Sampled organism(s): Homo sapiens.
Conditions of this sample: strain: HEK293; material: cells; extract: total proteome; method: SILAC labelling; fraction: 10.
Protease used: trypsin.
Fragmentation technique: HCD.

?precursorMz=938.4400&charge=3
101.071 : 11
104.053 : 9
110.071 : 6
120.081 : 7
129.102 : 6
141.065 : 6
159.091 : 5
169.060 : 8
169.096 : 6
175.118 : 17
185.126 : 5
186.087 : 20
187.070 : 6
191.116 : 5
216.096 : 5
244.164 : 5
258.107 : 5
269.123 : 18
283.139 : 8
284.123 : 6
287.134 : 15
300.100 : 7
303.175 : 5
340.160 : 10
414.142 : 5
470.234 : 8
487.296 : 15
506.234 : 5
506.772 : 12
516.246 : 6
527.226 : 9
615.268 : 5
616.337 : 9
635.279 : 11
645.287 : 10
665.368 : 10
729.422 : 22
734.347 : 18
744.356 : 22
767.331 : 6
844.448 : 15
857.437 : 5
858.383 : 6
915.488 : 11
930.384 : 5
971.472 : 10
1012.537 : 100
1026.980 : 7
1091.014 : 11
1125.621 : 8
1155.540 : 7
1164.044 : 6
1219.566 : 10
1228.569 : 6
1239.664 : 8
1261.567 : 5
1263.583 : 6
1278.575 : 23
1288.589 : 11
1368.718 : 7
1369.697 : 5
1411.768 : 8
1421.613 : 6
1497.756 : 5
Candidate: ANTAQEQQYGSHEENLPADLEALQR via the M+1 peak
Assignment confidence: 90%
Mods: none
Elemental formula: C117H182N36O45
Calculated mass: 2811.3060 Da
Intensity explained: 63%
Cleavages seen: 17 of 24
Protein: Gap junction gamma-1 protein (GJC1, P36383)
Location: 316-340
Protein's organism: Homo sapiens
Measured neutral mass: 2812.298 Da (M+1 peak)
Stretches of unproven order: A1-N2, A4-Q5, Y9-H12, A22-L23
Marked peaks:
mz,ion
101.071,immonium Q
110.071,immonium H
169.060,b2-NH3
169.096,int PA
175.118,y1
185.126,int AL
186.087,b2
187.070,int AD
216.096,int NT
258.107,int QE
269.123,b3-H2O
284.123,int PAD
287.134,b3
303.175,y2
340.160,b4-H2O
487.296,y4
506.772,y9++
615.268,b6
616.337,y5
729.422,y6
844.448,y7
915.488,y8
971.472,y17++
1012.537,y9
1026.980,y18-NH3++
1091.014,y19-NH3++
1125.621,y10
1155.540,y20-NH3++
1164.044,y20++
1219.566,y21-NH3++
1239.664,y11
1263.583,y22++
1368.718,y12
1497.756,y13